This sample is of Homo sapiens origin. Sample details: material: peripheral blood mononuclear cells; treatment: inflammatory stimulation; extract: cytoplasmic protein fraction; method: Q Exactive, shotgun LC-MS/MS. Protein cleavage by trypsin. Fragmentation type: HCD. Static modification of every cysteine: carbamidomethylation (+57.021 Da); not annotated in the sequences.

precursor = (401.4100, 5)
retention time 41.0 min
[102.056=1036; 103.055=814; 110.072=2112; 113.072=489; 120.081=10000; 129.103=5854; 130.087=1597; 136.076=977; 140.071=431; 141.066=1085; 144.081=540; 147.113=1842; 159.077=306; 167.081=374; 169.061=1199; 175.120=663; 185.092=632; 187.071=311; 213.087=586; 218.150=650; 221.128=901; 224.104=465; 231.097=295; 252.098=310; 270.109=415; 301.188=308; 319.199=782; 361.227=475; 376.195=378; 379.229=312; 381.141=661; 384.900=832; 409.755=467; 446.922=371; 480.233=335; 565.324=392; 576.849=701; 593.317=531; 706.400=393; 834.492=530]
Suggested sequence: EGTETFADHREGILKTAK
Conf.: fairly high, 90%
Modifications: none; Molecular formula: C86H139N25O30; Calculated mass: 2002.0120 Da; Precursor error: +0.8 ppm; From protein: Talin-1 (TLN1, Q9Y490); Protein positions: 2007-2024; Observed mass: 2002.014 Da
Labelled peaks:
[102.056=1036 <a1>; 103.055=814 <?>; 110.072=2112 <imm. H>; 113.072=489 <?>; 120.081=10000 <imm. F>; 129.103=5854 <y1-H2O>; 130.087=1597 <y1-NH3>; 136.076=977 <?>; 140.071=431 <?>; 141.066=1085 <?>; 144.081=540 <?>; 147.113=1842 <y1>; 159.077=306 <a2>; 167.081=374 <?>; 169.061=1199 <b2-H2O>; 175.120=663 <?>; 185.092=632 <?>; 187.071=311 <b2>; 213.087=586 <internal-TE-H2O>; 218.150=650 <y2>; 221.128=901 <?>; 224.104=465 <?>; 231.097=295 <internal-TE>; 252.098=310 <?>; 270.109=415 <b3-H2O>; 301.188=308 <y3-H2O>; 319.199=782 <y3>; 361.227=475 <?>; 376.195=378 <?>; 379.229=312 <?>; 381.141=661 <?>; 384.900=832 <y10+++>; 409.755=467 <?>; 446.922=371 <y12+++>; 480.233=335 <internal-ADHR>; 565.324=392 <?>; 576.849=701 <y10++>; 593.317=531 <?>; 706.400=393 <?>; 834.492=530 <?>]